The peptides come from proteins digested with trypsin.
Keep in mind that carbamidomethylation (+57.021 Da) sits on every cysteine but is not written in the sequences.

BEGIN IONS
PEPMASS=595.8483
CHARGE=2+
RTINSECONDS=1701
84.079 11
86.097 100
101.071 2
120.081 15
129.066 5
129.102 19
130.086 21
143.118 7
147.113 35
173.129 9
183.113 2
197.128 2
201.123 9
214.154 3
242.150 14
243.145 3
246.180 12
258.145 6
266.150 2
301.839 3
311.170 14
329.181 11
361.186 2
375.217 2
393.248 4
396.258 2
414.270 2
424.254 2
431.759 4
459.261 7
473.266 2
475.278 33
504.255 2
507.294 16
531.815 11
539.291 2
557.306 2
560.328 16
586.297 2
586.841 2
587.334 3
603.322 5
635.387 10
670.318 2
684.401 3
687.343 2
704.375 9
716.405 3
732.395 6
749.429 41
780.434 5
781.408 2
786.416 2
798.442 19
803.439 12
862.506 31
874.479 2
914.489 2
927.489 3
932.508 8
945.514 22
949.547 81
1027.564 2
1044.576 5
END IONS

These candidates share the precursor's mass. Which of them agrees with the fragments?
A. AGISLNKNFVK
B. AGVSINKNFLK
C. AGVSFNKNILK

Choice A (AGISLNKNFVK).

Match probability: 0.99
Fragment matches: imm(L/I) at 86.097, a2 at 101.071, imm(F) at 120.081, b2 at 129.066, y1-H2O at 129.102, y1-NH3 at 130.086, y1 at 147.113, int(IS-CO) at 173.129, int(IS-H2O) at 183.113, int(IS) at 201.123, a3 at 214.154, b3 at 242.150, int(NK) at 243.145, y2 at 246.180, int(GIS) at 258.145, b4-H2O at 311.170, b4 at 329.181, int(NFV) at 361.186, y6++ at 375.217, y3 at 393.248, b5-H2O at 424.254, y7++ at 431.759, b9++ at 473.266, y8++ at 475.278, int(NKNF) at 504.255, y4 at 507.294, y9++ at 531.815, y10++ at 560.328, precursor-H2O++ at 586.841, precursor-NH3++ at 587.334, y5 at 635.387, b7 at 684.401, y6-NH3 at 732.395, y6 at 749.429, b8-H2O at 780.434, b8-NH3 at 781.408, b8 at 798.442, y7 at 862.506, b9-H2O at 927.489, y8-NH3 at 932.508, b9 at 945.514, y8 at 949.547, b10-NH3 at 1027.564, b10 at 1044.576